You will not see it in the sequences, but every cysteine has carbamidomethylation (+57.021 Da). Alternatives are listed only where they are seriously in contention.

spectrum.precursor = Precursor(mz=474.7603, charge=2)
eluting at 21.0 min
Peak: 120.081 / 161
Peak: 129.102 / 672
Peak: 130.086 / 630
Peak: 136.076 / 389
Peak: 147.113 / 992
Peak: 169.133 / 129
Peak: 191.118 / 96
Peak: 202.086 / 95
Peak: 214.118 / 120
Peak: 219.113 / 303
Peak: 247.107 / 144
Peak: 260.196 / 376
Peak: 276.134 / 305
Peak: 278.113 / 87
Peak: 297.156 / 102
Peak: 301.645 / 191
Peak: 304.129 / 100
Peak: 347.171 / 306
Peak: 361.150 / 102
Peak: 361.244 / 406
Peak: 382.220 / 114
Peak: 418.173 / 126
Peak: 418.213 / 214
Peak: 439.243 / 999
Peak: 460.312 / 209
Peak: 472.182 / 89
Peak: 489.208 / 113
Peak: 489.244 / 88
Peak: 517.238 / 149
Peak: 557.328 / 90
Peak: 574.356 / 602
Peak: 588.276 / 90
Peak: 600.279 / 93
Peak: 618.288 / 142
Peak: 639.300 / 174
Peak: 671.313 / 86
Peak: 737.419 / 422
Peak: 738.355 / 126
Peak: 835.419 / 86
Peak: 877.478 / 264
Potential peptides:
1. AGT[-18.0106]YNVTLK - 85%
PTMs: dehydration on T3; Formula: C43H69N11O13; Precursor error: -1.7 ppm; Share of listed intensity explained: 74%; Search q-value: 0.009; Measured neutral mass: 947.506 Da
Explained peaks:
Peak: 120.081 / 161 (?)
Peak: 129.102 / 672 (y1-H2O)
Peak: 130.086 / 630 (y1-NH3)
Peak: 136.076 / 389 (Imm-Y)
Peak: 147.113 / 992 (y1)
Peak: 169.133 / 129 (?)
Peak: 191.118 / 96 (?)
Peak: 202.086 / 95 (?)
Peak: 214.118 / 120 (int NV)
Peak: 219.113 / 303 (int T[-18.0106]Y-CO)
Peak: 247.107 / 144 (int T[-18.0106]Y)
Peak: 260.196 / 376 (y2)
Peak: 276.134 / 305 (?)
Peak: 278.113 / 87 (int YN)
Peak: 297.156 / 102 (?)
Peak: 301.645 / 191 (?)
Peak: 304.129 / 100 (int GT[-18.0106]Y)
Peak: 347.171 / 306 (?)
Peak: 361.150 / 102 (int T[-18.0106]YN)
Peak: 361.244 / 406 (y3)
Peak: 382.220 / 114 (?)
Peak: 418.173 / 126 (int GT[-18.0106]YN)
Peak: 418.213 / 214 (?)
Peak: 439.243 / 999 (y8 2+)
Peak: 460.312 / 209 (y4)
Peak: 472.182 / 89 (b5-NH3)
Peak: 489.208 / 113 (b5)
Peak: 489.244 / 88 (?)
Peak: 517.238 / 149 (?)
Peak: 557.328 / 90 (y5-NH3)
Peak: 574.356 / 602 (y5)
Peak: 588.276 / 90 (b6)
Peak: 600.279 / 93 (?)
Peak: 618.288 / 142 (?)
Peak: 639.300 / 174 (?)
Peak: 671.313 / 86 (b7-H2O)
Peak: 737.419 / 422 (y6)
Peak: 738.355 / 126 (?)
Peak: 835.419 / 86 (?)
Peak: 877.478 / 264 (y8)

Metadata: Digestion: trypsin. Recorded with HCD fragmentation (instrument: Q Exactive HF-X).